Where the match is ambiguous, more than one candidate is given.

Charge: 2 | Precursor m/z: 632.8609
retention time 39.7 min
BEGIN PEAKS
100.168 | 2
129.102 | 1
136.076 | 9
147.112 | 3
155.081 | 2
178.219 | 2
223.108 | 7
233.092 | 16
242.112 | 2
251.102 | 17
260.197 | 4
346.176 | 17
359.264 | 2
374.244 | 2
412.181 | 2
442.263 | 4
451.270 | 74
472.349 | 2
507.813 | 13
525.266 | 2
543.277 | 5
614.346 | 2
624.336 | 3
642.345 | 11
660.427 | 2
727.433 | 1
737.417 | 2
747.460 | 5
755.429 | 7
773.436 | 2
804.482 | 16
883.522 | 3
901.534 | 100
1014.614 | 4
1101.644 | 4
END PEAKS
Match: YSLPGSSTLVLK
Certainty: firm, 99%
Close rivals: none in contention
Mods: none
Calculated monoisotopic mass: 1263.7075 Da
Precursor error: -0.2 ppm
Explained intensity: 89%
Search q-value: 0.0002
Interpreted peaks: 901.534 = y9, 451.270 = y9²⁺, 251.102 = b2, 346.176 = b3-H2O, 233.092 = b2-H2O, 804.482 = y8, 507.813 = y10²⁺, 136.076 = imm(Y), 223.108 = a2, 543.277 = internal PGSSTL, 747.460 = y7, 1014.614 = y10, 260.197 = y2, 1101.644 = y11, 442.263 = y9-H2O²⁺, 883.522 = y9-H2O, 147.112 = y1, 155.081 = internal PG, 660.427 = y6, 359.264 = y3, 472.349 = y4, 242.112 = internal PGS, 129.102 = y1-H2O

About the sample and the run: Conditions of this sample: run type: standard; material: synthetic tryptic peptide pool. Fragmentation: HCD; instrument: Orbitrap Fusion ETD. Source: synthetic peptides.